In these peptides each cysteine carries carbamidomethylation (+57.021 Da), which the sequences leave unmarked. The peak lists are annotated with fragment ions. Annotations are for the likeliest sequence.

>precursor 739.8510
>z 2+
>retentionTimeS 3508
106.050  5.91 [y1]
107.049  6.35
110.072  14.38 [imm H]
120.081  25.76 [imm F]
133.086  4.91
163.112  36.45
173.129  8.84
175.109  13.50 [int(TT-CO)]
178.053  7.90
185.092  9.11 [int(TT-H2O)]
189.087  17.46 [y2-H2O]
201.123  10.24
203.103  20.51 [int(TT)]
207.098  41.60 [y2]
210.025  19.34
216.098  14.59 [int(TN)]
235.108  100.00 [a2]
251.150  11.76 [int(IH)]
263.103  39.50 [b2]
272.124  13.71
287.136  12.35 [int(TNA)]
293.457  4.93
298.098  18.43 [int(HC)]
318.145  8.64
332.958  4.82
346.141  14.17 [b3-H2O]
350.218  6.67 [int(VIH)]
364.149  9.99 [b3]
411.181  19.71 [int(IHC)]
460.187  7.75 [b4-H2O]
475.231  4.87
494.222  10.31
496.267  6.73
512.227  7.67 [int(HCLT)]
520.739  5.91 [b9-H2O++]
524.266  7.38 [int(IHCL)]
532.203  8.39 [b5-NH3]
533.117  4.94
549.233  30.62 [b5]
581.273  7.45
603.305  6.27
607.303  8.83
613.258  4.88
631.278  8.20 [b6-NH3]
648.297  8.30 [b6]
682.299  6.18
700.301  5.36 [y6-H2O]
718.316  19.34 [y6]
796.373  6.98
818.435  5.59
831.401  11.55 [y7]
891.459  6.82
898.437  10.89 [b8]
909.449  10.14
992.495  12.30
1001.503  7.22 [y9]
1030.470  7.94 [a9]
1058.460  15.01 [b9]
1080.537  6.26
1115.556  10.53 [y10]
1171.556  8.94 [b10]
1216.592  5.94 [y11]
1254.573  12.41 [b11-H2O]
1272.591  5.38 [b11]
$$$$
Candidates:
- DFTNAVIHCLTTS (99%)
Explained intensity: 72%
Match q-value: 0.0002
Observed mass: 1477.687 Da

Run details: The digesting enzyme was trypsin. Precursors were fragmented using HCD; instrument: Q Exactive.